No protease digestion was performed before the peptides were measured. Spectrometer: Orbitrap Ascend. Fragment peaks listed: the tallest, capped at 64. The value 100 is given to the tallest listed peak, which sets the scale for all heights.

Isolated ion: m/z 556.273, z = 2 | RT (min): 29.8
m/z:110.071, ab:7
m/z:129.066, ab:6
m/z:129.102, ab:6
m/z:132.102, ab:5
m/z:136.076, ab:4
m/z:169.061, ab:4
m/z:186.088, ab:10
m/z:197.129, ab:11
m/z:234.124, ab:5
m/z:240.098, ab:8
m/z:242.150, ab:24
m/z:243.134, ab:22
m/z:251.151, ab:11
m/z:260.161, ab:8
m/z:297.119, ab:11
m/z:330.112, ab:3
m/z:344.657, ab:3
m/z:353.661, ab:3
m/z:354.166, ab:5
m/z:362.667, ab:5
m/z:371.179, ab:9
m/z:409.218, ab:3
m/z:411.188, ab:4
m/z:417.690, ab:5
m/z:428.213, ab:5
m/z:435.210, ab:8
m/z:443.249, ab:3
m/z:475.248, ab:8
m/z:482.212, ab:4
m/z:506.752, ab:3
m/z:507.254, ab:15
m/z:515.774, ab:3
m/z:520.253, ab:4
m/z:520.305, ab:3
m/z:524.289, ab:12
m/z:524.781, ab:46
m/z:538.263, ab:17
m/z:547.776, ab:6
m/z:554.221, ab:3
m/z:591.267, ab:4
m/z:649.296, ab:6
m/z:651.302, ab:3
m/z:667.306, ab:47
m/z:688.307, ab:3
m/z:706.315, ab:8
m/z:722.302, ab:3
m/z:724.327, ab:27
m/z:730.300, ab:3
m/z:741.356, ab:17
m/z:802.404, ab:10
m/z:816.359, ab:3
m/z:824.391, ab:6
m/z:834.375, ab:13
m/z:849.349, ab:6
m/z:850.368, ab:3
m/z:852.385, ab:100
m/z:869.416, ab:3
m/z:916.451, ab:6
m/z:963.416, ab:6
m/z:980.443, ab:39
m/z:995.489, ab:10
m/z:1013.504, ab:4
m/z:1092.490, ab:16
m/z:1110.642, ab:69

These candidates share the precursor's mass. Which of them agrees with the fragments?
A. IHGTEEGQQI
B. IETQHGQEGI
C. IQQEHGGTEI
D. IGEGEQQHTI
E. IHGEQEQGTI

IHGTEEGQQI, candidate A. Matched b and y fragment ions: 10 for A, 5 for B, 3 for C, 2 for D and 3 for E.

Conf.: firm
Matched peaks:
* 132.10 = y1
* 260.16 = y2
* 251.15 = b2
* 409.22 = b4
* 538.26 = b5
* 667.31 = b6
* 724.33 = b7
* 362.67 = b7^2
* 852.39 = b8
* 980.44 = b9
* 242.15 = y2-H2O
* 243.13 = y2-NH3
* 428.21 = y4-NH3
* 520.25 = b5-H2O
* 649.30 = b6-H2O
* 706.32 = b7-H2O
* 353.66 = b7-H2O^2
* 834.38 = b8-H2O
* 417.69 = b8-H2O^2
* 963.42 = b9-NH3
* 482.21 = b9-NH3^2
* 824.39 = a8
* 186.09 = internal GQ
* 110.07 = imm. H